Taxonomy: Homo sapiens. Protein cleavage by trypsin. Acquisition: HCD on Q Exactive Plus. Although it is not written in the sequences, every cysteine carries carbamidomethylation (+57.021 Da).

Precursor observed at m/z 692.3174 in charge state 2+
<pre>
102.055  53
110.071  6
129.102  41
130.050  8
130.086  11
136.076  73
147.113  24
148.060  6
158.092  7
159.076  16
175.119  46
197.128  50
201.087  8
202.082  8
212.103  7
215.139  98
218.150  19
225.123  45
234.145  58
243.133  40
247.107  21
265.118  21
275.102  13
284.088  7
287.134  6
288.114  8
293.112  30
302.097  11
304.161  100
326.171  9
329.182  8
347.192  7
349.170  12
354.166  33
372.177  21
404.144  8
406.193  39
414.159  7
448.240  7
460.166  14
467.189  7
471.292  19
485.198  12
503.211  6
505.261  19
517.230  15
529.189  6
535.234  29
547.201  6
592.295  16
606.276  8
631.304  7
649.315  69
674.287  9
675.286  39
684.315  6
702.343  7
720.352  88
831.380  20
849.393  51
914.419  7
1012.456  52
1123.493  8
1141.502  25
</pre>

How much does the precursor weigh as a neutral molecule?
1382.620 Da, calculated as (m/z − 1.00728) × 2.

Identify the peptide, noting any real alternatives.
  ELEYEAGSGTEAK	very strong

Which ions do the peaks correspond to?
102.055 is a1 | 129.102 is y1-H2O | 130.086 is y1-NH3 | 136.076 is Y immonium | 147.113 is y1 | 159.076 is internal GT | 201.087 is internal EA | 202.082 is internal GSG | 215.139 is a2 | 218.150 is y2 | 225.123 is b2-H2O | 243.133 is b2 | 265.118 is internal EY-CO | 275.102 is internal EY-H2O | 293.112 is internal EY | 329.182 is y3-H2O | 347.192 is y3 | 354.166 is b3-H2O | 372.177 is b3 | 448.240 is y4 | 505.261 is y5 | 517.230 is b4-H2O | 535.234 is b4 | 592.295 is y6 | 631.304 is y7-H2O | 649.315 is y7 | 702.343 is y8-H2O | 720.352 is y8 | 831.380 is y9-H2O | 849.393 is y9 | 1012.456 is y10 | 1123.493 is y11-H2O | 1141.502 is y11

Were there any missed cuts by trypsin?
No, none.

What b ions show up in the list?
b2, b3 and b4.

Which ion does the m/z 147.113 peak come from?
The peak at m/z 147.113 belongs to y1, i.e. the last residue (K), charge 1+.

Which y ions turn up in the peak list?
y1, y2, y3, y4, y5, y6, y7, y8, y9, y10 and y11.